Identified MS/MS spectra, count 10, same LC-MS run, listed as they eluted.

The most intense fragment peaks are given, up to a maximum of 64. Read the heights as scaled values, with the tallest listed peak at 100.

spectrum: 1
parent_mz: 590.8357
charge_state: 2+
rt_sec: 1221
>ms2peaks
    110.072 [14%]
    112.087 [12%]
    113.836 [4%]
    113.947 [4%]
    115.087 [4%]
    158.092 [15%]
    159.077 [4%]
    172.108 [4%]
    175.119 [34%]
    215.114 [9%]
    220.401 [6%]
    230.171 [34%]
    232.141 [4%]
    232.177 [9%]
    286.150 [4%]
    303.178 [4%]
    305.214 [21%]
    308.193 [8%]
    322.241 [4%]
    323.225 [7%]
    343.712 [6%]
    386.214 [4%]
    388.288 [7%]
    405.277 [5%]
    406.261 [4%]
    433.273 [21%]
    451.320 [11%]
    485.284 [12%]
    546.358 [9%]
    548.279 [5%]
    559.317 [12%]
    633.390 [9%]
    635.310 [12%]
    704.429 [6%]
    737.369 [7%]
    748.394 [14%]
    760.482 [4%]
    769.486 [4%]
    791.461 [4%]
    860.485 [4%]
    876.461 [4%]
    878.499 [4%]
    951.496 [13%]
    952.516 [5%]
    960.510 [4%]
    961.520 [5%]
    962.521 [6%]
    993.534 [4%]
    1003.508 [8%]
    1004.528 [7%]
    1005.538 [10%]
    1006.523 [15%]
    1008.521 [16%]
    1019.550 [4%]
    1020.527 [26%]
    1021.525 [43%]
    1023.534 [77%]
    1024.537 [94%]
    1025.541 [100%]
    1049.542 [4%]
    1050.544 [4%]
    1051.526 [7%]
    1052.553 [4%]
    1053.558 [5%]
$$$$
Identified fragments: 112.087 -> Imm-R-NH3, 158.092 -> y1-NH3, 175.119 -> y1, 215.114 -> y2-NH3, 232.141 -> y2, 286.150 -> y3-NH3, 303.178 -> y3, 305.214 -> whole tag, 405.277 -> a1, 433.273 -> b1, 546.358 -> b2, 548.279 -> y6, 633.390 -> b3, 635.310 -> y7, 704.429 -> b4, 748.394 -> y8, 791.461 -> b5, 860.485 -> b6-H2O, 878.499 -> b6
ID: (+304.21)-QISASSAGR, confident
Observed mass: 1179.657 Da

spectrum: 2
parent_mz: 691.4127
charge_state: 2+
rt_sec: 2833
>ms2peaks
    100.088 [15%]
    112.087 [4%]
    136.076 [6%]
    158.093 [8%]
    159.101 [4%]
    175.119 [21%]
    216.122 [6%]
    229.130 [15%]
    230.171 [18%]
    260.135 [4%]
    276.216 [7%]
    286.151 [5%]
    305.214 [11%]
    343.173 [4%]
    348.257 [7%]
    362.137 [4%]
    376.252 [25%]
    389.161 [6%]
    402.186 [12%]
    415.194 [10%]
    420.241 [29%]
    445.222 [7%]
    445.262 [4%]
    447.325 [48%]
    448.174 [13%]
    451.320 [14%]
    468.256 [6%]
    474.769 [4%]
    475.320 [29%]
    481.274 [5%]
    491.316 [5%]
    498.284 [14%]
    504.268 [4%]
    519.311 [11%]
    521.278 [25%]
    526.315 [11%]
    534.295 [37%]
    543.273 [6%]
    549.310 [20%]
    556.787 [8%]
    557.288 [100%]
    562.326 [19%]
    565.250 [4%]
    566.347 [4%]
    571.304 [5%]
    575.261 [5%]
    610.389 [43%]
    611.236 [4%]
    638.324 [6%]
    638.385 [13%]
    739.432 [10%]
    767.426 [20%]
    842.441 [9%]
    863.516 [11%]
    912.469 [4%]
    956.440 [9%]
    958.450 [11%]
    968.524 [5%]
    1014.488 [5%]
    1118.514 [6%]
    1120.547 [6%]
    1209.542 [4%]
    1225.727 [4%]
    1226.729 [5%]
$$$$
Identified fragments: 305.214 -> whole tag, 420.241 -> b1, 451.320 -> y1, 491.316 -> a2, 519.311 -> b2, 566.347 -> y2, 863.516 -> y5
ID: (+304.21)-DVPSIDK(+304.21), fairly confident
Observed mass: 1380.811 Da

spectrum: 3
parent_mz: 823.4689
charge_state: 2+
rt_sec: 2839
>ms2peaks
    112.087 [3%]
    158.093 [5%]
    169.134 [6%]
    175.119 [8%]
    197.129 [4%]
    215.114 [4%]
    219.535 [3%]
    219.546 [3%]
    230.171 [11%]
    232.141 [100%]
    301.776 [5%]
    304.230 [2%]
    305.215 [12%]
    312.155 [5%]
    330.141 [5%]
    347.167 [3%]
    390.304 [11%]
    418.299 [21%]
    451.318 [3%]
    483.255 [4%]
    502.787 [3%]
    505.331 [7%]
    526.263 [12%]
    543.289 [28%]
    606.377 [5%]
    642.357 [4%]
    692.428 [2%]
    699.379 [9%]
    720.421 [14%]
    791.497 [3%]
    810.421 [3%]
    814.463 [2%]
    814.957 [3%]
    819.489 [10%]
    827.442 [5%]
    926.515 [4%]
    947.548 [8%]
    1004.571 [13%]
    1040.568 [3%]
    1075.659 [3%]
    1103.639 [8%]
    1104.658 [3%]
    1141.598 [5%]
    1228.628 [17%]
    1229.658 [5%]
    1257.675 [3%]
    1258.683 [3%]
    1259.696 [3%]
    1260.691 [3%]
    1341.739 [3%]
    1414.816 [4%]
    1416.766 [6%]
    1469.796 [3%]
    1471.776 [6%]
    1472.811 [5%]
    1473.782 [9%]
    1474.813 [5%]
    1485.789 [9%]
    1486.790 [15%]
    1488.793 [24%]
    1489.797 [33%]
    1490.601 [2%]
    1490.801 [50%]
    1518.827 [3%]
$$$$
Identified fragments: 112.087 -> Imm-R-NH3, 158.093 -> y1-NH3, 169.134 -> int(VP-CO), 175.119 -> y1, 197.129 -> int(VP), 215.114 -> y2-NH3, 232.141 -> y2, 305.215 -> whole tag, 312.155 -> int(PVD), 330.141 -> y3-NH3, 347.167 -> y3, 390.304 -> a1, 418.299 -> b1, 505.331 -> b2, 526.263 -> y5-NH3, 543.289 -> y5, 606.377 -> b3, 642.357 -> y6, 692.428 -> a4, 699.379 -> y7, 720.421 -> b4, 791.497 -> a5, 814.463 -> prec-H2O^2, 814.957 -> prec-NH3^2, 819.489 -> b5, 827.442 -> y8, 926.515 -> y9, 947.548 -> b6, 1004.571 -> b7, 1103.639 -> b8, 1141.598 -> y11, 1228.628 -> y12
ID: (+304.21)-LSTNVQGVPVDGR, fairly confident
Observed mass: 1644.923 Da

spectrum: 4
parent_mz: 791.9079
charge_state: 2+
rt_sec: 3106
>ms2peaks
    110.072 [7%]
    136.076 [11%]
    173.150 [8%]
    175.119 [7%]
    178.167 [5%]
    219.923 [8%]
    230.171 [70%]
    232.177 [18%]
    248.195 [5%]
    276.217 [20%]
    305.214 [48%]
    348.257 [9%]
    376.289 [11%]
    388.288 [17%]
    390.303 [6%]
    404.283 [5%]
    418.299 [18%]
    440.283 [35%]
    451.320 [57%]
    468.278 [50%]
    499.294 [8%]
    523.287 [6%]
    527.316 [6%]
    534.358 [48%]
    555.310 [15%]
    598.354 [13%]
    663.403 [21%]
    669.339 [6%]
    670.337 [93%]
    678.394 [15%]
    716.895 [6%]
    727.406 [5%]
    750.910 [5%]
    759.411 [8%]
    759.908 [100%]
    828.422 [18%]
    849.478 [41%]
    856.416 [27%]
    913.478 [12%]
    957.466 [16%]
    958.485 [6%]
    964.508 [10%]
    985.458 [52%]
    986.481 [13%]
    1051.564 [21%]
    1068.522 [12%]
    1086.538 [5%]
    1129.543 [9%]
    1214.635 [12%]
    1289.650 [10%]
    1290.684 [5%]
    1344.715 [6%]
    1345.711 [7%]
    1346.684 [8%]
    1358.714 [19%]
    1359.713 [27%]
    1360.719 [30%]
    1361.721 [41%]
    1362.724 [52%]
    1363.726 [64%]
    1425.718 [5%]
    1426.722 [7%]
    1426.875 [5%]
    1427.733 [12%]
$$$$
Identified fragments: 136.076 -> Imm-Y, 305.214 -> whole tag, 440.283 -> a1, 451.320 -> y1, 468.278 -> b1, 527.316 -> a2, 534.358 -> y2-CH4SO, 555.310 -> b2, 598.354 -> y2, 663.403 -> y3-CH4SO, 670.337 -> b3, 759.908 -> prec-CH4SO^2, 828.422 -> a4, 849.478 -> y4-CH4SO, 856.416 -> b4, 913.478 -> y4, 957.466 -> a5, 964.508 -> y5-CH4SO, 985.458 -> b5
ID: (+304.21)-YSDWEM(+15.99)K(+304.21), confident
Observed mass: 1581.801 Da

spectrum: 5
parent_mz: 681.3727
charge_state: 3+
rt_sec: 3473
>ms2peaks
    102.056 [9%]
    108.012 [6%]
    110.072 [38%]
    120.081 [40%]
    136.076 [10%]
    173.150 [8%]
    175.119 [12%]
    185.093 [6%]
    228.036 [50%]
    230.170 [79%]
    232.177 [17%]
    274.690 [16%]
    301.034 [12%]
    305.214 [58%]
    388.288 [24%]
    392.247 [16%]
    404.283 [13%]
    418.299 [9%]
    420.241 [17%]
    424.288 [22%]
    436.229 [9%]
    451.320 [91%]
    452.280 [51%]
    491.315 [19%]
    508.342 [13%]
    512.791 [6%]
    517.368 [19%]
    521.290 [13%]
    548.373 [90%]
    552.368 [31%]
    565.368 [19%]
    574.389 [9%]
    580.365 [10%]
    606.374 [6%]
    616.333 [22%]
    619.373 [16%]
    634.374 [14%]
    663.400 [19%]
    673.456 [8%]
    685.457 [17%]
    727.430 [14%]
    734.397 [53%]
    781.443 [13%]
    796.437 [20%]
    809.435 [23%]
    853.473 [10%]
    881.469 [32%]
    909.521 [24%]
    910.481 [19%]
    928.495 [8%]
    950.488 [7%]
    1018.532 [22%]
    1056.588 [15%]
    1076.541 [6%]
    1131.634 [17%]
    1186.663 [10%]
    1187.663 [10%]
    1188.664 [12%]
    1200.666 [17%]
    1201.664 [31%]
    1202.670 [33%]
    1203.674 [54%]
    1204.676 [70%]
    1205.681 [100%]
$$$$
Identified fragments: 110.072 -> Imm-H, 120.081 -> Imm-F, 175.119 -> y1, 305.214 -> whole tag, 404.283 -> b1, 436.229 -> y3, 512.791 -> b7^2, 517.368 -> b2, 685.457 -> b4, 1018.532 -> y9
ID: (+304.21)-VLPAHSDPVTAVDFNR, fairly confident
Observed mass: 2041.096 Da

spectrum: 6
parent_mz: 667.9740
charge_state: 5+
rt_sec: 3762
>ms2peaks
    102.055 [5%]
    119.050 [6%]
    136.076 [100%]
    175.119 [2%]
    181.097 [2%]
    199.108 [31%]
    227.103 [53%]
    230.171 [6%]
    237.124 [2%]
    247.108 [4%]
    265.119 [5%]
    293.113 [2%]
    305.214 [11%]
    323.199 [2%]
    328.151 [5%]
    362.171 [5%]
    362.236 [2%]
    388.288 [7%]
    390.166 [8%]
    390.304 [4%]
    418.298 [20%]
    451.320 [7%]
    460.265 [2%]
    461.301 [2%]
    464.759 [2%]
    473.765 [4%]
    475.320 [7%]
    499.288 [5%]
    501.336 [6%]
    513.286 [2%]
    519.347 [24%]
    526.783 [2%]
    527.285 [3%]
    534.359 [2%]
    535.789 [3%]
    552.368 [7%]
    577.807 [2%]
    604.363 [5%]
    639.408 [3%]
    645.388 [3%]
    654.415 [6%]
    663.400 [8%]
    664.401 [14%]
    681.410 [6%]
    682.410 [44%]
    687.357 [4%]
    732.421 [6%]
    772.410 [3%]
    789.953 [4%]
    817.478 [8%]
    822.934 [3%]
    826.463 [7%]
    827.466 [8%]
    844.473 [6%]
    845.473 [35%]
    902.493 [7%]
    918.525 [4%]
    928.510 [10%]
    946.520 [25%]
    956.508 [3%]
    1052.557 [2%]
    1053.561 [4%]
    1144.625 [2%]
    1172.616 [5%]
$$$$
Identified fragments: 102.055 -> Imm-E, 175.119 -> y1, 305.214 -> whole tag, 362.236 -> b1, 475.320 -> b2, 604.363 -> b3, 639.408 -> b6^2, 687.357 -> y9^2, 732.421 -> b4, 772.410 -> y11^2, 789.953 -> b9^2, 822.934 -> y12^2
ID: (+304.21)-GLEQLK(+304.21)ADDLTGINDEEHAAK(+304.21)R, fairly confident
Observed mass: 3334.834 Da

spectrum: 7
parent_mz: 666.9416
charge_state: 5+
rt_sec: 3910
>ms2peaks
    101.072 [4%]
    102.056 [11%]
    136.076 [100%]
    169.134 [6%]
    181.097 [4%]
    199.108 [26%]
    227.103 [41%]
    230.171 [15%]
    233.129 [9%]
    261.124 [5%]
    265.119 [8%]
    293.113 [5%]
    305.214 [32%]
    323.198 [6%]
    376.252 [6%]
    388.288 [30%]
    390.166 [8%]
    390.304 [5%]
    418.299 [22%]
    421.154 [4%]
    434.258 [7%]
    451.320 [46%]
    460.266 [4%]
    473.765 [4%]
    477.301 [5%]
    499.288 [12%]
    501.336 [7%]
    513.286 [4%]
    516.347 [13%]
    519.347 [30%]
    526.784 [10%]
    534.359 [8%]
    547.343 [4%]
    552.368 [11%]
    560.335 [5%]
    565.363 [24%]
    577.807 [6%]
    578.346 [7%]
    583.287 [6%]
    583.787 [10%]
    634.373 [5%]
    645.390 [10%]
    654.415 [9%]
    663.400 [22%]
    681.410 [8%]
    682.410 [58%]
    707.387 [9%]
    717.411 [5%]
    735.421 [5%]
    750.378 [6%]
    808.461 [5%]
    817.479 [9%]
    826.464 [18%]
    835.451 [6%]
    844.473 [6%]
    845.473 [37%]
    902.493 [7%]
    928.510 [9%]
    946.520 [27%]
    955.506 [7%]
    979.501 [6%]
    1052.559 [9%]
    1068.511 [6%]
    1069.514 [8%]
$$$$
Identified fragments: 101.072 -> Imm-Q, 102.056 -> Imm-E, 136.076 -> Imm-Y, 305.214 -> whole tag, 376.252 -> b1, 421.154 -> int(PYC(+57.02)), 451.320 -> y1, 477.301 -> b2, 560.335 -> b3-H2O, 565.363 -> y2, 578.346 -> b3, 707.387 -> b4, 835.451 -> b5, 979.501 -> b7
ID: (+304.21)-ATTEQSGPVGGDNVDSNVLPYC(+57.02)SINK(+304.21), fairly confident
Observed mass: 3329.672 Da

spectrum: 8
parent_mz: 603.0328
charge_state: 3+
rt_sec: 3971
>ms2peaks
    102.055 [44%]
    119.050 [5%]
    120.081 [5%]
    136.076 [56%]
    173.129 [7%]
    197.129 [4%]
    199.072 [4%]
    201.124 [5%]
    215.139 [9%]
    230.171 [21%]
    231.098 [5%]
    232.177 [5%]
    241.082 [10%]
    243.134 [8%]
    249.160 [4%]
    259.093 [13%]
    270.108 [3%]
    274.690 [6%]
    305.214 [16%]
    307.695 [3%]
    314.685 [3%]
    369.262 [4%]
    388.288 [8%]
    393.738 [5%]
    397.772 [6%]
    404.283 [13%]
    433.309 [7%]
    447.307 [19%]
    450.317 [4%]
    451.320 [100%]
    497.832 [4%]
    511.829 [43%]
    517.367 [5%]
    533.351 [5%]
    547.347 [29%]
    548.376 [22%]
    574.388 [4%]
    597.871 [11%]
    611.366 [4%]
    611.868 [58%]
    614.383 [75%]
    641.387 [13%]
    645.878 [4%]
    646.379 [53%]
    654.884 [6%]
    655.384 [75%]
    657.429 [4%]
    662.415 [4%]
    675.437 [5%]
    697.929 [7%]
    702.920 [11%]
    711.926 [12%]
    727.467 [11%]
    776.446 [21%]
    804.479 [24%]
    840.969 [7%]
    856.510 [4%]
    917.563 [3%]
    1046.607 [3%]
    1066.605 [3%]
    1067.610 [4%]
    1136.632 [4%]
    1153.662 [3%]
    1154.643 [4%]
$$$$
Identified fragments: 102.055 -> Imm-E, 274.690 -> y2^2, 305.214 -> whole tag, 404.283 -> b1, 433.309 -> y1-H2O, 451.320 -> y1, 517.367 -> b2, 548.376 -> y2, 574.388 -> b3, 657.429 -> b4-H2O, 662.415 -> y3, 675.437 -> b4, 804.479 -> b5, 917.563 -> b6, 1046.607 -> b7
ID: (+304.21)-VLGTEIEVNPK(+304.21), confident
Observed mass: 1806.077 Da

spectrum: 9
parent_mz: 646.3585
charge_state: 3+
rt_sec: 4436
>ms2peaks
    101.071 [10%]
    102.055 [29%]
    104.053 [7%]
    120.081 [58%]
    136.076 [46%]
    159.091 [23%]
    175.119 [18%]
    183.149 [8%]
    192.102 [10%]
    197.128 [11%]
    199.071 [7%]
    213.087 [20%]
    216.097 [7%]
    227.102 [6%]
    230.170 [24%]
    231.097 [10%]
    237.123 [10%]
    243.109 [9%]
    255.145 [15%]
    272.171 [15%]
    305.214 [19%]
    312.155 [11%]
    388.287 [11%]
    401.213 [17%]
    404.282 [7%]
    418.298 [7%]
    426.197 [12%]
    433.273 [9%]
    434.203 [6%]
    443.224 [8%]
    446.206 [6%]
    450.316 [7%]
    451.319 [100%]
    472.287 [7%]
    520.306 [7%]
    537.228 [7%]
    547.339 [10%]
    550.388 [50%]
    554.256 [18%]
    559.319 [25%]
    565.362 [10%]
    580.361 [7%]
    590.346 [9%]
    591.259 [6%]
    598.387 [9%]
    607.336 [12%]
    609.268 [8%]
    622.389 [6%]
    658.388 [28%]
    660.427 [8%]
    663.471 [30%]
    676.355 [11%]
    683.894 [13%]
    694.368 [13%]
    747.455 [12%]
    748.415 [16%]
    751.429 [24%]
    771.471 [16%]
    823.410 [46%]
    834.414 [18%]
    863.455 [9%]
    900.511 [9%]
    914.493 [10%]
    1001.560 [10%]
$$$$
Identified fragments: 102.055 -> Imm-E, 175.119 -> y1, 255.145 -> y2-NH3, 272.171 -> y2, 305.214 -> whole tag, 433.273 -> b2, 472.287 -> y4, 520.306 -> b3, 559.319 -> y5, 607.336 -> b4, 658.388 -> y6, 676.355 -> b5-H2O, 694.368 -> b5, 771.471 -> y7, 823.410 -> b6, 900.511 -> y8, 1001.560 -> y9
ID: (+304.21)-GASSSEITEIVSTVPR, confident
Observed mass: 1936.054 Da

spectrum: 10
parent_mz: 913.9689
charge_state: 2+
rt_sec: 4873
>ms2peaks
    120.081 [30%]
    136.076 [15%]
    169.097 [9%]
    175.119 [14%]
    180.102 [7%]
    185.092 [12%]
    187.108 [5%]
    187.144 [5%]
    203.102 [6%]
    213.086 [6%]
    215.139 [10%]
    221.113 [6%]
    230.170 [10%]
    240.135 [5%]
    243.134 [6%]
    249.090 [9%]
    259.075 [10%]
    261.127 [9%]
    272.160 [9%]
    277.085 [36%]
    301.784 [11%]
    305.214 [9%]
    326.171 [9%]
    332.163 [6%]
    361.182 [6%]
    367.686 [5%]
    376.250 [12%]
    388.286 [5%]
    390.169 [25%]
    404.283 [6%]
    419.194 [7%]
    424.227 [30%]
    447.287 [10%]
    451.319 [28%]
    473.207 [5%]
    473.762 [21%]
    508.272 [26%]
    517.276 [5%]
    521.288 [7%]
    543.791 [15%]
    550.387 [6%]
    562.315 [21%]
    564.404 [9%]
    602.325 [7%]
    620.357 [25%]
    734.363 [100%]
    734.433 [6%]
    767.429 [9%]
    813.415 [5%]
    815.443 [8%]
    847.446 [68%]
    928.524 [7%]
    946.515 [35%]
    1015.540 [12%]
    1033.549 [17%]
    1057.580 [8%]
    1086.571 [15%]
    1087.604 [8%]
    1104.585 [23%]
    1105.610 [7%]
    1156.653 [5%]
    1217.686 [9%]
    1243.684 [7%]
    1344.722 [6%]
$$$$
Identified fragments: 203.102 -> y2-H2O, 221.113 -> y2, 272.160 -> int(SAI), 305.214 -> whole tag, 332.163 -> int(AIM(+15.99)), 376.250 -> b1, 390.169 -> int(IM(+15.99)E), 419.194 -> int(SAIM(+15.99)), 447.287 -> b2, 562.315 -> b3, 734.363 -> b5, 847.446 -> b6, 946.515 -> b7, 1015.540 -> b8-H2O, 1033.549 -> b8, 1086.571 -> b9-H2O, 1104.585 -> b9
ID: (+304.21)-AADGDIVSAIM(+15.99)ELTT, confident
Observed mass: 1825.923 Da

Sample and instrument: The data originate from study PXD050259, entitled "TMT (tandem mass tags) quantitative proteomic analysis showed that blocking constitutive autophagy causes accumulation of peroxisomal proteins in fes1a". The sample was obtained from Arabidopsis thaliana. Sample details: material: seedlings; medium: MS solid medium. For digestion, trypsin was used. How were the spectra acquired? On Q Exactive HF, using HCD.